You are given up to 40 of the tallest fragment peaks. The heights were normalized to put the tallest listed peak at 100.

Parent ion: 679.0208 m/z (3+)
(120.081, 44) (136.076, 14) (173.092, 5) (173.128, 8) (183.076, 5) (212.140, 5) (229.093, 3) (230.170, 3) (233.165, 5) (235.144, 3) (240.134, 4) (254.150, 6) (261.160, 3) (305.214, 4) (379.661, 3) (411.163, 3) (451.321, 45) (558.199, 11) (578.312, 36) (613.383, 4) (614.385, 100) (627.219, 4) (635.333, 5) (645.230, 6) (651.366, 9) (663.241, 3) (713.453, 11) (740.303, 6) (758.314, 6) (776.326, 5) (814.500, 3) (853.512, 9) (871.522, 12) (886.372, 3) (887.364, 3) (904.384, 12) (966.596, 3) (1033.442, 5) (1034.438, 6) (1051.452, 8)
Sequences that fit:
  EAGGNM[+15.9949]SIQFLGTVYK[+304.2071] (0.99)
Formula: C84[13C]7H144N20[15N]2O28S; Precursor mass error: -0.5 ppm; Share of listed intensity explained: 78%; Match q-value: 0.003; Organism: Mus musculus; Measured neutral mass: 2034.041 Da
Assignments:
120.081 immonium F
136.076 immonium Y
173.092 a2
183.076 b2-H2O
229.093 internal GGN
233.165 internal FL-CO
261.160 internal FL
305.214 whole tag
411.163 b5-H2O
451.321 y1
558.199 b6-H2O
614.385 y2
645.230 b7-H2O
663.241 b7
713.453 y3
758.314 b8-H2O
776.326 b8
814.500 y4
853.512 y5-H2O
871.522 y5
886.372 b9-H2O
887.364 b9-NH3
904.384 b9
966.596 y6-H2O
1033.442 b10-H2O
1034.438 b10-H2O M+1
1051.452 b10

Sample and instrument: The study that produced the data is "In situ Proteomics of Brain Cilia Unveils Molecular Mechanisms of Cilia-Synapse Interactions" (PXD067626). This sample is of Mus musculus origin. Experimental condition: extract: streptavidin-enriched biotinylated proteins; fraction: fraction 5. The digesting enzyme was trypsin. Fragmentation: HCD.